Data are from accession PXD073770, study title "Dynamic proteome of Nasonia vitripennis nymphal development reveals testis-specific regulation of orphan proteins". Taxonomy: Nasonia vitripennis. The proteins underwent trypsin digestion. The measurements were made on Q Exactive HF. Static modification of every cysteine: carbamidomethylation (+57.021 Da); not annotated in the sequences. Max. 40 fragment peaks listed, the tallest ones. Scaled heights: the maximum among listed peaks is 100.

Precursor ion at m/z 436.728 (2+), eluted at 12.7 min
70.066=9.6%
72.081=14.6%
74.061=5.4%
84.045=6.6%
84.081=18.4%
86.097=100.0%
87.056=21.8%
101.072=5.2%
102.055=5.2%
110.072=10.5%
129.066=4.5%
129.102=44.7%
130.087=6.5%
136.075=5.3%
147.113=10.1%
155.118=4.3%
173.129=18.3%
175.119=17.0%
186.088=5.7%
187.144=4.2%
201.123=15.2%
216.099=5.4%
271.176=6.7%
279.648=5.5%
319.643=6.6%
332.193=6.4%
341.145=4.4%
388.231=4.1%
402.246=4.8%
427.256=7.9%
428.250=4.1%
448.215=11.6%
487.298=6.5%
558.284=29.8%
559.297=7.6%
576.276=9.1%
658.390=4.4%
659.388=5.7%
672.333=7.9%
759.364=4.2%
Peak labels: imm. L/I = 86.097, y1-H2O = 129.102, y5 = 558.284, imm. N = 87.056, imm. K-NH3 = 84.081, a2 = 173.129, b2 = 201.123, y1 = 147.113, imm. P = 70.066, y6 = 672.333, imm. E-H2O = 84.045, y1-NH3 = 130.087, y3 = 332.193, int(NA) = 186.088, y5^2 = 279.648, imm. E = 102.055, int(NPE) = 341.145, y7 = 759.364
Peptide: LSNPENAK
Chance of being right: 99%
Mods: none
Chemical formula: C36H61N11O14
Calculated mass: 871.4399 Da
Intensity explained: 67%
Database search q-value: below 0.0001
Protein match: CHK kinase-like domain-containing protein (A0A7M7GAM1)
Position in protein: 184-191